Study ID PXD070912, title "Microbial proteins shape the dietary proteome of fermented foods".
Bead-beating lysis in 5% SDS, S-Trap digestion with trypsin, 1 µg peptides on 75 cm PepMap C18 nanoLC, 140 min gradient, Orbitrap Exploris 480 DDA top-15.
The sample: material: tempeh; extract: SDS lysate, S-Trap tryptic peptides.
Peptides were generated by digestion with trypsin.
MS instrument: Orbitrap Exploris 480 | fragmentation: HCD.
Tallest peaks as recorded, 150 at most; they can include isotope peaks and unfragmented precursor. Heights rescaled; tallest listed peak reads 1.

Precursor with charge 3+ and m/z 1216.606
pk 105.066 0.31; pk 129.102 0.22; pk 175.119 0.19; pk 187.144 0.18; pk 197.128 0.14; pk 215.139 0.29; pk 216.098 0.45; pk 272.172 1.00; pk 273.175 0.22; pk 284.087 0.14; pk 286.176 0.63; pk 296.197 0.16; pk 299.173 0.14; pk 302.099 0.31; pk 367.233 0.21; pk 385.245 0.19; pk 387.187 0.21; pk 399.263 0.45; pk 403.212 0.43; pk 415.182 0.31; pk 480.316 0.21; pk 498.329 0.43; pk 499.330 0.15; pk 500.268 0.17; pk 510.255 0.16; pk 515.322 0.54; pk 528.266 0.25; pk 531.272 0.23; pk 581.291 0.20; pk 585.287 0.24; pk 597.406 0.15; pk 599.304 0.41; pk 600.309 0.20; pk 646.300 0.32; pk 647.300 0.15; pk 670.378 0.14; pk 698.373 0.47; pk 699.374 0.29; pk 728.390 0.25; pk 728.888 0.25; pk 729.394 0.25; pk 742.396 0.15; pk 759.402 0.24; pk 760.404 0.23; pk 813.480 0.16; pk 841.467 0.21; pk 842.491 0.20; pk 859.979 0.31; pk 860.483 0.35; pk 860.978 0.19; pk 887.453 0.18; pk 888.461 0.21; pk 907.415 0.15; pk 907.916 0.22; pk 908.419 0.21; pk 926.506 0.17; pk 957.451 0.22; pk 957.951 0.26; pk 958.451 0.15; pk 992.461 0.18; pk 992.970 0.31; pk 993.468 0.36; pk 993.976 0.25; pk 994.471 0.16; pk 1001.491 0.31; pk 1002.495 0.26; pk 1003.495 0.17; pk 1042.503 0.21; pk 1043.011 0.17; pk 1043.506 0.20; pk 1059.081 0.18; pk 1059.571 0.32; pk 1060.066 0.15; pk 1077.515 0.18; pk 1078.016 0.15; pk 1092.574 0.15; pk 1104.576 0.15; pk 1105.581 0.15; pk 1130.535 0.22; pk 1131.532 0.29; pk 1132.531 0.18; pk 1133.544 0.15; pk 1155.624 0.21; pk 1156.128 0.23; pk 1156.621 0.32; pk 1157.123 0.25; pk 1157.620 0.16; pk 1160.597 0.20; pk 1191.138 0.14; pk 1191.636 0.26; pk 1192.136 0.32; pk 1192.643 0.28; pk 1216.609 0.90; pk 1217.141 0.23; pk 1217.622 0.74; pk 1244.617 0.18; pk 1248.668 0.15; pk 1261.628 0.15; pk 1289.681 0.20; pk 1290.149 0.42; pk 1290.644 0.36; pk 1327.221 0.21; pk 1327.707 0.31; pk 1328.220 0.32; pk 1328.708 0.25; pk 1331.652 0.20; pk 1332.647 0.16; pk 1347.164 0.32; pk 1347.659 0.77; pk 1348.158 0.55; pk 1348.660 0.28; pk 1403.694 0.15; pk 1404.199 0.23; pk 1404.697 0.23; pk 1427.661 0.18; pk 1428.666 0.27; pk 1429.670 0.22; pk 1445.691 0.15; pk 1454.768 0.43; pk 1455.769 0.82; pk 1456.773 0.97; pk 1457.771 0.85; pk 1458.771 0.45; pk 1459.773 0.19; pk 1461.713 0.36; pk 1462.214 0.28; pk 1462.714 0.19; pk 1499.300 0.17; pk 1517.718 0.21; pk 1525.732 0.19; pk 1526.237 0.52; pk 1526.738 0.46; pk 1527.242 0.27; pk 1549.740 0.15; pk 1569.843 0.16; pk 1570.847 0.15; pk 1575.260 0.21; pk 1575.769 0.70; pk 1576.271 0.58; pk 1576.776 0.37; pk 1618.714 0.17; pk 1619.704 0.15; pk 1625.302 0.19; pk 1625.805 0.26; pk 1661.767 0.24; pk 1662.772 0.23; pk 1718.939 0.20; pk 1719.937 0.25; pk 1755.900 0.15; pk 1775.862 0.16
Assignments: no assignments
Proposed peptides: no reliable match
Observed mass: 3646.796 Da